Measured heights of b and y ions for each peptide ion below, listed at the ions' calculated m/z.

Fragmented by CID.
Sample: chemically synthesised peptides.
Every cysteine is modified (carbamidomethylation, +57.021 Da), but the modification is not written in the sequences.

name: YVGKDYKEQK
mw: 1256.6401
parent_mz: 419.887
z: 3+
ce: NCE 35
   mass/charge         Height            ion
       138.089              1         y2(2+)
       147.113              1             y1
       224.631              1         b4(2+)
       263.139              4             b2
       266.658              1         y4(2+)
       275.171              3             y2
       282.145              1         b5(2+)
       320.160              1             b3
       348.190            100         y5(2+)
       404.214              4             y3
       405.703              3         y6(2+)
       427.724              1         b7(2+)
       448.255              3             b4
       469.751              2         y7(2+)
       492.245              6         b8(2+)
       498.261             49         y8(2+)
       532.309              1             y4
       547.796             11         y9(2+)
       556.275              6         b9(2+)
       563.282             36             b5
       695.372              1             y5
       726.346              1             b6
       810.399              1             y6
       983.483              1             b8
       995.516              1             y8

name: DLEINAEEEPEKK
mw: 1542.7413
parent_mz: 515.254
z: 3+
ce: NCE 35
   mass/charge         Height            ion
       147.113              1             y1
       229.118              8             b2
       251.155              1         y4(2+)
       275.208              1             y2
       358.161              5             b3
       380.198              1         y6(2+)
       404.250              1             y3
       444.719              1         y7(2+)
       471.245              2             b4
       480.238              3         y8(2+)
       501.303              1             y4
       537.259              8         y9(2+)
       593.801             35        y10(2+)
       656.325              1             b6
       658.322            100        y11(2+)
       699.325              1        b12(2+)
       759.388              2             y6
       785.368              1             b7
       888.431              1             y7
       914.410              1             b8
       959.468              1             y8
      1043.453              1             b9

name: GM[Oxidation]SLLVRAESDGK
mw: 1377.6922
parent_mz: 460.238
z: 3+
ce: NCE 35
   mass/charge         Height            ion
       147.113              2             y1
       204.134             12             y2
       205.064             14             b2
       268.122              1         y5(2+)
       292.096              6             b3
       303.640              1         y6(2+)
       381.691              9         y7(2+)
       387.221              6         b7(2+)
       405.180              4             b4
       406.193              5             y4
       431.225             24         y8(2+)
       487.767             21         y9(2+)
       518.264              4             b5
       535.236              2             y5
       544.309             20        y10(2+)
       587.825             97        y11(2+)
       588.290            100        b11(2+)
       606.273              3             y6
       617.333              4             b6
       661.343              1        y12(2+)
       762.374              1             y7
       773.434              2             b7
       844.471              1             b8
       861.442              1             y8
       973.514              1             b9
      1060.546              1            b10

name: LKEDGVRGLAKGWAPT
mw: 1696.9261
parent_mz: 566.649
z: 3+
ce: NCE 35
   mass/charge         Height            ion
       186.118              1         b3(2+)
       217.118              9             y2
       242.186              5             b2
       272.142              1         b5(2+)
       288.155              1             y3
       330.179              1         y6(2+)
       371.229              3             b3
       399.727              1         b7(2+)
       422.240              1         y8(2+)
       428.238              1         b8(2+)
       450.751              1         y9(2+)
       484.780              2         b9(2+)
       486.256              6             b4
       520.298              2        b10(2+)
       531.256              3             y5
       543.277              1             b5
       578.335              1        y11(2+)
       584.346              1        b11(2+)
       606.846             13        y12(2+)
       612.857              1        b12(2+)
       642.346              1             b6
       659.351              1             y6
       664.359              8        y13(2+)
       705.896              5        b13(2+)
       728.881            100        y14(2+)
       741.415             52        b14(2+)
       789.941             12        b15(2+)
       792.928             10        y15(2+)
       798.447              3             b7
       843.472              1             y8
       855.468              1             b8
       900.494              1             y9
       968.552              1             b9
      1039.589              1            b10
      1056.595              1            y10
      1155.663              1            y11
      1167.684              1            b11
      1212.685              1            y12

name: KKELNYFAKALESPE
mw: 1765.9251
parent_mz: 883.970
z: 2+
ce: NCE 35
   mass/charge         Height            ion
       245.113              1             y2
       257.197              2             b2
       332.145             16             y3
       386.240              2             b3
       387.206              1         y7(2+)
       461.188              3             y4
       462.253              1         b7(2+)
       496.258             10         y9(2+)
       499.324              5             b4
       574.272              8             y5
       597.338              4        b10(2+)
       613.367             11             b5
       634.812              7        y11(2+)
       645.309             11             y6
       653.880              9        b11(2+)
       691.354              4        y12(2+)
       718.401             56        b12(2+)
       755.875              8        y13(2+)
       761.917            100        b13(2+)
       773.404             19             y7
       776.430             23             b6
       810.443             90        b14(2+)
       819.922             46        y14(2+)
       844.441             23             y8
       923.499             19             b7
       991.509             17             y9
       994.536             27             b8
      1122.631             28             b9
      1154.573             11            y10
      1193.668             18            b10
      1268.616             11            y11
      1306.752             30            b11
      1381.700              8            y12
      1435.794             41            b12
      1510.742             13            y13
      1522.826             49            b13
      1619.879              1            b14
      1638.837              1            y14

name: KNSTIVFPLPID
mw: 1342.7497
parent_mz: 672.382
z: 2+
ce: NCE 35
   mass/charge         Height            ion
       243.145              1             b2
       247.129              1             y2
       330.177              1             b3
       344.182             53             y3
       395.727              1         b7(2+)
       431.225              1             b4
       444.253              1         b8(2+)
       457.266              3             y4
       500.795              1         b9(2+)
       544.309             13             b5
       549.321             14        b10(2+)
       554.318             54             y5
       605.863             29        b11(2+)
       643.377             88             b6
       701.387             98             y6
       790.446             60             b7
       800.455             15             y7
       887.499              2             b8
       913.539              3             y8
      1000.583            100             b9
      1014.587              1             y9
      1097.635              1            b10
      1101.619              1            y10
      1210.719              1            b11
      1215.662              1            y11

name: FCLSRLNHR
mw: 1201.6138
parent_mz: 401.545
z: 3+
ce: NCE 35
   mass/charge         Height            ion
       175.119              2             y1
       270.156              1         y4(2+)
       308.106             12             b2
       312.178              1             y2
       332.665              1         b5(2+)
       348.207              1         y5(2+)
       389.207              2         b6(2+)
       391.723             21         y6(2+)
       421.190              1             b3
       426.221              1             y3
       446.229              1         b7(2+)
       448.265            100         y7(2+)
       514.758              3         b8(2+)
       528.280             19         y8(2+)
       539.305              1             y4
       664.324              1             b5
       777.408              1             b6
       782.438              1             y6
       891.451              1             b7
       895.522              1             y7

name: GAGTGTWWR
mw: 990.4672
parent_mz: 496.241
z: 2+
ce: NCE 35
   mass/charge         Height            ion
       175.119             10             y1
       186.087              6             b3
       287.135             33             b4
       324.666              1         y4(2+)
       344.156              6             b5
       353.177              1         y5(2+)
       361.198             30             y2
       403.701             15         y6(2+)
       432.212             83         y7(2+)
       445.204              5             b6
       467.730              5         y8(2+)
       547.278             30             y3
       631.283              8             b7
       648.325             28             y4
       705.347            100             y5
       806.394             15             y6
       817.363              8             b8
       863.416             30             y7

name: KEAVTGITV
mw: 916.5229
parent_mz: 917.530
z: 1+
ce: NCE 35
   mass/charge         Height            ion
       258.145              1             b2
       329.182              2             b3
       332.218              1             y3
       389.239              1             y4
       428.250             10             b4
       490.287              2             y5
       529.298             13             b5
       586.320              6             b6
       589.356              2             y6
       660.393              2             y7
       699.404            100             b7
       789.435              2             y8
       800.451             46             b8

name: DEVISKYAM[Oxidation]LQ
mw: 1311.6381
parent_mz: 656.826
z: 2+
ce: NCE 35
   mass/charge         Height            ion
       245.077             18             b2
       260.160              6             y2
       336.682              1         b6(2+)
       344.145             33             b3
       385.199              1         y6(2+)
       407.196              7             y3
       418.213              1         b7(2+)
       453.732              1         b8(2+)
       457.229             32             b4
       478.233              4             y4
       485.257              1         y8(2+)
       527.250             19         b9(2+)
       534.792              8         y9(2+)
       544.261             14             b5
       583.792            100        b10(2+)
       641.296             11             y5
       672.356             10             b6
       769.391              8             y6
       835.420              7             b7
       856.423             31             y7
       906.457             22             b8
       969.507             18             y8
      1053.492             37             b9
      1068.576              5             y9
      1166.576             27            b10
      1197.618              1            y10

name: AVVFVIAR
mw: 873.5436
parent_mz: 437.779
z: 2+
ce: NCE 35
   mass/charge         Height            ion
       171.113             35             b2
       175.119              5             y1
       246.156             14             y2
       270.181             28             b3
       303.192              1         y5(2+)
       352.726             56         y6(2+)
       359.240             26             y3
       402.261              2         y7(2+)
       417.250             16             b4
       458.309             31             y4
       516.318             20             b5
       605.377             75             y5
       629.402             12             b6
       700.439              7             b7
       704.445            100             y6
       803.514              1             y7

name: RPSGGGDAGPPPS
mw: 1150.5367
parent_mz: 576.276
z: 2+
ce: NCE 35
   mass/charge         Height            ion
       203.103              9             y2
       254.161              4             b2
       300.155             48             y3
       314.146              1         b7(2+)
       341.193              1             b3
       378.175              2         b9(2+)
       397.208             65             y4
       398.215              9             b4
       426.702             28        b10(2+)
       454.230             17             y5
       455.236              3             b5
       475.228            100        b11(2+)
       512.258              2             b6
       523.754             27        b12(2+)
       525.267              9             y6
       627.284             14             b7
       640.294              1             y7
       697.315              1             y8
       698.322             29             b8
       754.337              1             y9
       755.343             94             b9
       811.358              2            y10
       852.396             70            b10
       898.390              5            y11
       949.449              6            b11
       995.443              1            y12

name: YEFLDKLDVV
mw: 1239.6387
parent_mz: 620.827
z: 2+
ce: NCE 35
   mass/charge         Height            ion
       217.155             14             y2
       293.113             52             b2
       332.182              3             y3
       401.239              1         y7(2+)
       440.182             24             b3
       445.266              3             y4
       455.239              6         b7(2+)
       474.774              7         y8(2+)
       512.753             13         b8(2+)
       539.295              6         y9(2+)
       553.266             33             b4
       562.287             43         b9(2+)
       573.361             10             y5
       668.293             14             b5
       688.388             45             y6
       796.388              7             b6
       801.472             37             y7
       909.472              8             b7
       948.540            100             y8
      1024.499             47             b8
      1077.583              2             y9
      1123.567             23             b9